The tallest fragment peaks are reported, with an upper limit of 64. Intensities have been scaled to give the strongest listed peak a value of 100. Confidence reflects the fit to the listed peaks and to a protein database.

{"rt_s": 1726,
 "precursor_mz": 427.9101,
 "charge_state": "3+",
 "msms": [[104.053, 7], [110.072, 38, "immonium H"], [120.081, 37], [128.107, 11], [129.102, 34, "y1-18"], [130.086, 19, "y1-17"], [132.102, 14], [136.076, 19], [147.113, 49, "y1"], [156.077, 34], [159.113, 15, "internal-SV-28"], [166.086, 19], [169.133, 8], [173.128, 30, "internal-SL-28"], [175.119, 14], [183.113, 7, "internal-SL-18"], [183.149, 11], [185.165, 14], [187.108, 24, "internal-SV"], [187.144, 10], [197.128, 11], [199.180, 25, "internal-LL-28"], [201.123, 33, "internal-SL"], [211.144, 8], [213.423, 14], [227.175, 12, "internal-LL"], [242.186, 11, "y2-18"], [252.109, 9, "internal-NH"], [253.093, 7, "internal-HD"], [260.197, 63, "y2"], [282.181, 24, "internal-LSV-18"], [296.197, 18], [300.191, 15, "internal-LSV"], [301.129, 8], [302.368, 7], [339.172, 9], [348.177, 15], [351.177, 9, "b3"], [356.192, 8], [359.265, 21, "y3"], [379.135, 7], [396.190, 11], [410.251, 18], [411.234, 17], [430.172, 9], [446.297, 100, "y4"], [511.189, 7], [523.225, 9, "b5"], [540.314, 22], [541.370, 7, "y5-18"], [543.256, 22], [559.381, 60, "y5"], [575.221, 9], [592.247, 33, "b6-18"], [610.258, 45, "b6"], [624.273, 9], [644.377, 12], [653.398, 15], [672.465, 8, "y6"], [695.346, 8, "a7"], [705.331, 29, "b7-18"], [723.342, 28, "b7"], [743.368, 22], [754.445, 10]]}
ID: VNHDGSLLSVLK - secure, 99%
Monoisotopic mass: 1280.7089 Da
Precursor error: -0.3 ppm
Matched intensity: 61%
Bonds covered: 8 of 11
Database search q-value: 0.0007
Observed mass: 1280.708 Da
Specificity: one end was not made by the enzyme

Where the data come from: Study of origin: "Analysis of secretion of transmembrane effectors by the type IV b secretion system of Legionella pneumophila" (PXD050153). Organism: Legionella pneumophila. Proteolysis: trypsin. Recorded with HCD fragmentation (instrument: Q Exactive).